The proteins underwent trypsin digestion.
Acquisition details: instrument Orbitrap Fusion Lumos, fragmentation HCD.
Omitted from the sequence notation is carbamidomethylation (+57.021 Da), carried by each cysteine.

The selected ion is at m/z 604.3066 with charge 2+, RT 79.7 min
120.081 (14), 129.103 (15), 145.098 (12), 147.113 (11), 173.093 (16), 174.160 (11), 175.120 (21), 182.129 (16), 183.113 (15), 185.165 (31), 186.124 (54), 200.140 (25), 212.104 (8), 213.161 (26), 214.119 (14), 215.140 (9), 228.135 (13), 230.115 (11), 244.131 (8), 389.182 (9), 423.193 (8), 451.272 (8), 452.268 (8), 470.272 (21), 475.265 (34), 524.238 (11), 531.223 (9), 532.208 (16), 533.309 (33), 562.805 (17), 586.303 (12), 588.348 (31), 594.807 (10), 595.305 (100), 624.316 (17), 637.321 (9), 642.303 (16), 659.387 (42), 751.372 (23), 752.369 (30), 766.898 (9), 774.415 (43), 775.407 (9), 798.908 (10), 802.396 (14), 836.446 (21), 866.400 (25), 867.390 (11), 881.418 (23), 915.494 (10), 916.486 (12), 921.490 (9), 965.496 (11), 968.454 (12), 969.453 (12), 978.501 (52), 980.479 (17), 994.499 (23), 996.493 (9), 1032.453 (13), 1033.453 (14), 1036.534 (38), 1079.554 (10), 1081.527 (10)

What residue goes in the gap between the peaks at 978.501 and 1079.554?
A residue mass of 101.048, that of threonine (T), matches the observed gap of 101.053.

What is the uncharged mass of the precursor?
Computed: 1206.599 Da. Method: (m/z − 1.00728) × 2.

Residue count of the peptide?
11 residues long.

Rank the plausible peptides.
QTGFDAISNVR (confident)

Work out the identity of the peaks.
120.081: imm. F
175.120: y1
212.104: b2-H2O
230.115: b2
475.265: y4
531.223: b5-H2O
532.208: b5-NH3
588.348: y5
595.305: parent-H2O++
659.387: y6
774.415: y7
921.490: y8
978.501: y9
1079.554: y10

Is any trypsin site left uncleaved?
None present.

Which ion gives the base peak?
Identity of m/z 595.305: parent-H2O++ - the whole peptide after loss of water.